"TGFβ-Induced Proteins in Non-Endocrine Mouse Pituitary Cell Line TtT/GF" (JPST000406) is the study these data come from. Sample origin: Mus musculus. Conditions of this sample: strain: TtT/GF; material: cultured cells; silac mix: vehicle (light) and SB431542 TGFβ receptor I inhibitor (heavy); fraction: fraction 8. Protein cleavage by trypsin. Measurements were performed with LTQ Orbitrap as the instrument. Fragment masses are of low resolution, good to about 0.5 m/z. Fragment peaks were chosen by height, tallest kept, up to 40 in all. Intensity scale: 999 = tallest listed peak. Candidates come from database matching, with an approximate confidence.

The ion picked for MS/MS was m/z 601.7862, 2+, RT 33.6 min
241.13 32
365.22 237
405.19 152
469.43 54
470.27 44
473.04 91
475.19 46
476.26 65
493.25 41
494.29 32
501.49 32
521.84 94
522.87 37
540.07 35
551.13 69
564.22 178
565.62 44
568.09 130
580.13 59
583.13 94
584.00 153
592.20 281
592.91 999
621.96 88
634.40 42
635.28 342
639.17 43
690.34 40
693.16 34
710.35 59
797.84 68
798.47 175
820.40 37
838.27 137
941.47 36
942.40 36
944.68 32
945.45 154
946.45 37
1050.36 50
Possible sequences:
1. C(cam)PFYAAQPDK(+6) | 0.99
Mods: carbamidomethylation on C1 and a heavy SILAC label on K10 | Calculated monoisotopic mass: 1201.5533 Da | Error: +3.8 ppm | Bonds covered: 8 of 9 | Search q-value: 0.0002 | Protein: Heme oxygenase 2 (Hmox2, O70252) | Position in protein: 264-273
Interpreted peaks: 365.22 y3, 493.25 y4, 564.22 y5, 635.28 y6, 798.47 y7, 945.45 y8, 473.04 y8²⁺, 521.84 y9²⁺, 405.19 b3, 568.09 b4, 639.17 b5, 710.35 b6, 838.27 b7, 1050.36 b9, 475.19 y4-H2O, 476.26 y4-NH3, 820.40 b7-H2O, 540.07 a4, 592.91 precursor-H2O²⁺, 946.45 y8 13C